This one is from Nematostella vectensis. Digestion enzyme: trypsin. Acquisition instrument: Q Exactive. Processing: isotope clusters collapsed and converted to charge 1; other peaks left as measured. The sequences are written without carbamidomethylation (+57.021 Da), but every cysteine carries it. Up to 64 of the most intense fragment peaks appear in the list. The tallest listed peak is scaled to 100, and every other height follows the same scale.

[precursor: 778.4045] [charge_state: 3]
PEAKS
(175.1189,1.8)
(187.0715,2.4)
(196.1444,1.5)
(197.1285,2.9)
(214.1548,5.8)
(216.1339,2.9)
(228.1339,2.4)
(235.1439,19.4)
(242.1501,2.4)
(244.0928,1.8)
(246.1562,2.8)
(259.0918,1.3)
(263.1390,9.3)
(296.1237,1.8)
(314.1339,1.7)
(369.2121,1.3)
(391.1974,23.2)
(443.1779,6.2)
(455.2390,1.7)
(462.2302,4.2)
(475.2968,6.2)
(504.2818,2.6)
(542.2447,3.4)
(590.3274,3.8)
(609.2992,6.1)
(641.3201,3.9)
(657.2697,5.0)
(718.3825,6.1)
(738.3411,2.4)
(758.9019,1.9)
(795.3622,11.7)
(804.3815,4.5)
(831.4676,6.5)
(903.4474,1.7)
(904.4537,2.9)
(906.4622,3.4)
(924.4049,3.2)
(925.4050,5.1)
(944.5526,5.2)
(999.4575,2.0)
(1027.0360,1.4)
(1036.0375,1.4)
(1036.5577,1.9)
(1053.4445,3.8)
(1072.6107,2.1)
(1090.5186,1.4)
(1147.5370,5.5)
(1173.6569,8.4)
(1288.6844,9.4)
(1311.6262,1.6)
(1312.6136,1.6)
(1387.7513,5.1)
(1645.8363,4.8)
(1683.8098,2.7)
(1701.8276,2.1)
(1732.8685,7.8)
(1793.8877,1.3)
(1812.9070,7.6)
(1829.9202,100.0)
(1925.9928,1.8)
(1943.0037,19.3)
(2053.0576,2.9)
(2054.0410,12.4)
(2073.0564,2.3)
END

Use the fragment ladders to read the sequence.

In neutral form, the 3+ precursor at m/z 778.4045 has a mass of 2332.192 Da.

y-ion series, C-terminus onward, starting at 19.018 (water plus a proton):
y ion 475.2968: +456.2790 = a gap that this step does not resolve
y ion 590.3274: +115.0306 = D
y ion 718.3825: +128.0551 = Q
y ion 831.4676: +113.0851 = L/I
y ion 944.5526: +113.0850 = L/I
y ion 1072.6107: +128.0581 = Q
y ion 1173.6569: +101.0462 = T
y ion 1288.6844: +115.0275 = D
y ion 1387.7513: +99.0669 = V
y ion 1645.8363: +258.0850 = tentatively E + E
y ion 1732.8685: +87.0322 = S
y ion 1829.9202: +97.0517 = P
y ion 1943.0037: +113.0835 = L/I
Last y ion to MH+: 390.20 = a gap that this step does not resolve

The b ions, taken from the N-terminus, build up from a proton (1.007):
b2 263.1390: +262.1317 = a gap that fits V + Y (order open)
b3 391.1974: +128.0584 = Q
b4 504.2818: +113.0844 = L/I

Combined: (262.1317 Da)QLPS(258.0850 Da)VDTQLLQD(456.2790 Da). These steps give only the mass of each gap. L = Leu or Ile.

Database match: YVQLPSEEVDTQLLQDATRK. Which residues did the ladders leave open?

Gap 262.1317 -> YV (262.132)
Gap 258.0850 -> EE (258.085)
Gap 456.2790 -> ATRK (456.281)
Its calculated mass is 2332.191 Da, and the precursor gives 2332.192.

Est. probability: 0.99
Explained peaks: 1829.9202 = y16, 391.1974 = b3, 235.1439 = a2, 1943.0037 = y17, 2054.0410 = y18-NH3, 1288.6844 = y11, 263.1390 = b2, 1173.6569 = y10, 1732.8685 = y15, 1812.9070 = y16-NH3, 831.4676 = y7, 475.2968 = y4, 443.1779 = internal-PSEE, 718.3825 = y6, 214.1548 = internal-QL-CO, 944.5526 = y8, 1387.7513 = y12, 657.2697 = internal-PSEEVD, 1645.8363 = y14, 590.3274 = y5, 906.4622 = y16-H2O^2, 542.2447 = internal-PSEEV, 2053.0576 = y18-H2O, 504.2818 = b4, 228.1339 = internal-VQ, 242.1501 = internal-QL, 187.0715 = internal-DA, 1072.6107 = y9, 758.9019 = y13^2, 1925.9928 = y17-NH3, 296.1237 = internal-PSE-H2O, 244.0928 = internal-QD, 314.1339 = internal-PSE, 1027.0360 = y18-H2O^2, 1036.0375 = y18^2, 259.0918 = internal-EE